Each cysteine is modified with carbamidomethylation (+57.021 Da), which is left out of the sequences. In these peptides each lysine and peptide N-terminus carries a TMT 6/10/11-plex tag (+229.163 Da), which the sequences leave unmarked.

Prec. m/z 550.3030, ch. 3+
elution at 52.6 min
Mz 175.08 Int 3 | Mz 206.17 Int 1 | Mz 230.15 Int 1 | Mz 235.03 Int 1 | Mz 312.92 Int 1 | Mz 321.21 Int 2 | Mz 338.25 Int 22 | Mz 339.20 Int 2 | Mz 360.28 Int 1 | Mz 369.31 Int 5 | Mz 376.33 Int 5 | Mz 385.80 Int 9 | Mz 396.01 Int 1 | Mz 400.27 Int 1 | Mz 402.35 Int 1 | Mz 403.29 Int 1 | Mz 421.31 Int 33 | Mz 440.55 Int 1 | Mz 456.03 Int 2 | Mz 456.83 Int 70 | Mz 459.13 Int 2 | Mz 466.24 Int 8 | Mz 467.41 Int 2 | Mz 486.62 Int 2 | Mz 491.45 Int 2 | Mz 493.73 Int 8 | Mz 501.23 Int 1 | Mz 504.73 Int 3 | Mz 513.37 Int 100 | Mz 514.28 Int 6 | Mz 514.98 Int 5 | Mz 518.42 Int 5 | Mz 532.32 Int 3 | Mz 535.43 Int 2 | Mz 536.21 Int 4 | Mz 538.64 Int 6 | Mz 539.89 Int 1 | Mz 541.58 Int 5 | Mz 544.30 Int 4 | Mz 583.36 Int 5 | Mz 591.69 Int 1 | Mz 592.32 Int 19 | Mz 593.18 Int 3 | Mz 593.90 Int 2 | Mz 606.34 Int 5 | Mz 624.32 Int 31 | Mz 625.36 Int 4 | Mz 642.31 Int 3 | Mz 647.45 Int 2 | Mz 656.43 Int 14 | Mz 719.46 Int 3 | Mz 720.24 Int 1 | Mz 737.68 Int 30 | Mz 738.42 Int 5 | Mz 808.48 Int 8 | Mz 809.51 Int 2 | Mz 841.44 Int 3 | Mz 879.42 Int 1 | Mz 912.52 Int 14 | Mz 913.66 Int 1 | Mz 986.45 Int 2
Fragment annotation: {"175.08": "y1", "338.25": "y2", "466.24": "y3", "624.32": "y5", "369.31": "y6²⁺", "808.48": "y7", "642.31": "b4", "385.80": "b5²⁺", "841.44": "b6", "421.31": "b6²⁺", "912.52": "b7", "456.83": "b7²⁺", "513.37": "b8²⁺", "592.32": "b10²⁺", "656.43": "b11²⁺", "737.68": "b12²⁺", "321.21": "y2-NH3", "536.21": "y4-NH3", "606.34": "y5-H2O", "583.36": "b10-H2O²⁺", "647.45": "b11-H2O²⁺", "467.41": "y3 M+1", "809.51": "y7 M+1", "913.66": "b7 M+1"}
Sequence: LNGQQAALASQYR
Conf.: very strong, 99%
Theoretical neutral mass: 1647.8896 Da
Share of listed intensity explained: 80%
Cleavages seen: 8 of 12
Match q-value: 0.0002
Neutral mass: 1647.887 Da

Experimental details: Sample origin: Homo sapiens. The sample: fraction: 2. Digestion: trypsin. Spectra were acquired by CID fragmentation; the instrument was Orbitrap Fusion Lumos. Fragment masses are of low resolution, good to about 0.5 m/z.